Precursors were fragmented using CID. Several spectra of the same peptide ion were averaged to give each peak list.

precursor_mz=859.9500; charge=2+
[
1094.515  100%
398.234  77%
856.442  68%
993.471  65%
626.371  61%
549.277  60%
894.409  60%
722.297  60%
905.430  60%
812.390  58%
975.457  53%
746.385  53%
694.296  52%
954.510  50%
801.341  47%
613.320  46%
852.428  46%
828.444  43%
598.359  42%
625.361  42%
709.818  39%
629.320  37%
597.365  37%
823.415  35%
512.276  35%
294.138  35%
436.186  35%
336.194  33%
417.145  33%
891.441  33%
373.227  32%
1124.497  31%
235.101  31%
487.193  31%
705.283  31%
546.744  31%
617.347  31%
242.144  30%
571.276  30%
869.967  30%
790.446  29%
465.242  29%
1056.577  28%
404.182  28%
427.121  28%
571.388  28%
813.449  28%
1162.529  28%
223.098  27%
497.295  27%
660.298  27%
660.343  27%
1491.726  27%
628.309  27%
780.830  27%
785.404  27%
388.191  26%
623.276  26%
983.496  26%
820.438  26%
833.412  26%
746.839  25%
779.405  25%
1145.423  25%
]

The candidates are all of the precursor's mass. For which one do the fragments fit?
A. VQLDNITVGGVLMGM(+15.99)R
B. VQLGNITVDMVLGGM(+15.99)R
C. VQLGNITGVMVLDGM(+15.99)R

Which one? B, VQLGNITVDMVLGGM(+15.99)R.

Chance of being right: 99%
Annotation: 398.234 [b4]; 436.186 [y4]; 512.276 [b5]; 549.277 [y5]; 597.365 [a6]; 625.361 [b6]; 746.385 [y14++]; 779.405 [y7]; 894.409 [y8]; 975.457 [y9-H2O]; 993.471 [y9]; 1094.515 [y10]; 1491.726 [y14]